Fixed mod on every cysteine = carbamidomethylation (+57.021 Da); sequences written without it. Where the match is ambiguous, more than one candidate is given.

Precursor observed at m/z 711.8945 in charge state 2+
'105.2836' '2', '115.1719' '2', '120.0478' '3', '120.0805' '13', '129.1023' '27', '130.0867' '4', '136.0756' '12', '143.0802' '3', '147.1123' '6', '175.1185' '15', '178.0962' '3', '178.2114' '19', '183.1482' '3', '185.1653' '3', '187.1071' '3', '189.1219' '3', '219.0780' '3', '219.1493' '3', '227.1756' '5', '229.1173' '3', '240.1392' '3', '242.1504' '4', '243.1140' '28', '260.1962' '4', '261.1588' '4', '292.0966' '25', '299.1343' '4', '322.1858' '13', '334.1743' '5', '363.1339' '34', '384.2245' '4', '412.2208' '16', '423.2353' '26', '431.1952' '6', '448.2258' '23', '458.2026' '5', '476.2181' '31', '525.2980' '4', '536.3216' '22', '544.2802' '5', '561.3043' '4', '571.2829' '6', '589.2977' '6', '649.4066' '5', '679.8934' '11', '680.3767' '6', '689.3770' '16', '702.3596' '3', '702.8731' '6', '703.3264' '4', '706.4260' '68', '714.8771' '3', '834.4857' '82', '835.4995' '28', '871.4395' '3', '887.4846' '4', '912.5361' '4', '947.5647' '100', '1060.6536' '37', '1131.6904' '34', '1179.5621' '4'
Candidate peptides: {"SGM(ox)ALLQGLLTFR": 0.99}
Modified residues: oxidation on M3; Calculated mass: 1421.7701 Da; Bond coverage: 10 of 12; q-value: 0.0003; Observed mass: 1421.774 Da; Termini: one end was not made by the enzyme; Stretches of unproven order: S1-M3
Assigned peaks: 120.0805: immonium F, 175.1185: y1, 219.0780: int. M(ox)A, 227.1756: int. LL, 242.1504: int. LQ, 292.0966: b3, 299.1343: b4-64, 322.1858: y2, 363.1339: b4, 412.2208: b5-64, 423.2353: y3, 448.2258: a5, 458.2026: b5-18, 476.2181: b5, 525.2980: b6-64, 536.3216: y4, 561.3043: a6, 589.2977: b6, 649.4066: y5, 679.8934: precursor-64(2+), 706.4260: y6, 834.4857: y7, 835.4995: y7 iso1, 947.5647: y8, 1060.6536: y9, 1131.6904: y10

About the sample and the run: Recorded for this sample: run type: standard; material: synthetic tryptic peptide pool. Spectra were acquired by HCD fragmentation; the instrument was Orbitrap Fusion ETD. Source: synthetic peptides.